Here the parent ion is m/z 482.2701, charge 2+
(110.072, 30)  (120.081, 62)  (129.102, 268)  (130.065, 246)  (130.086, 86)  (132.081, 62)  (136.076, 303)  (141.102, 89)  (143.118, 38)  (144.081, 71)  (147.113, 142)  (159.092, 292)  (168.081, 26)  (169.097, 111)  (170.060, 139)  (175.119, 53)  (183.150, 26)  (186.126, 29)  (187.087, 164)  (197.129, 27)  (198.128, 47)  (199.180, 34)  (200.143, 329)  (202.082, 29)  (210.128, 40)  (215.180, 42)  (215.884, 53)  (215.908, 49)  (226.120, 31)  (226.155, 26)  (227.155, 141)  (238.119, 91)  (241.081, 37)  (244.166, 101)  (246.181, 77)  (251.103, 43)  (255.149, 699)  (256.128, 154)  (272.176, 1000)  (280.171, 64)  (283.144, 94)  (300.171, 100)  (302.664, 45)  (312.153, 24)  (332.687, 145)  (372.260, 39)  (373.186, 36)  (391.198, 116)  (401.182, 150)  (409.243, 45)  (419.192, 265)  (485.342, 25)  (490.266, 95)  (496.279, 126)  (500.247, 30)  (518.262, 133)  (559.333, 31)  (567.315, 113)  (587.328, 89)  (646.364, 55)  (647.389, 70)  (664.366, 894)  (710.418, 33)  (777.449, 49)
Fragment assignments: 272.176 a2, 664.366 y6, 136.076 imm Y, 159.092 imm W, 129.102 y1-H2O, 419.192 int. PASY, 256.128 int. PAS, 332.687 y6 2+, 147.113 y1, 518.262 int. PASYV, 496.279 y4, 567.315 y5, 169.097 int. PA, 300.171 b2, 238.119 int. PAS-H2O, 141.102 int. PA-CO, 130.086 y1-NH3, 246.181 y2, 777.449 y7, 409.243 y3, 251.103 int. SY
Candidate: WLPASYVK
Match confidence: 0.99
Precursor error: +3.2 ppm; Bond coverage: 7 of 7; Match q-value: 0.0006; Order not fixed by the main ion series: none

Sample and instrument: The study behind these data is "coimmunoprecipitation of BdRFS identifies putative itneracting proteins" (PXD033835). Material from Brachypodium distachyon was analysed. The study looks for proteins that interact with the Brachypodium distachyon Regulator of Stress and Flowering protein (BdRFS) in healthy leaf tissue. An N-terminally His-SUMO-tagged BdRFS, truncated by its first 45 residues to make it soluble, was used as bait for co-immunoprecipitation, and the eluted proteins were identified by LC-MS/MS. Sample conditions: material: leaf; health: healthy; extract: co-immunoprecipitation eluate, in-gel trypsin digest. The digest was prepared with trypsin. Fragmentation: HCD; instrument: Q Exactive HF.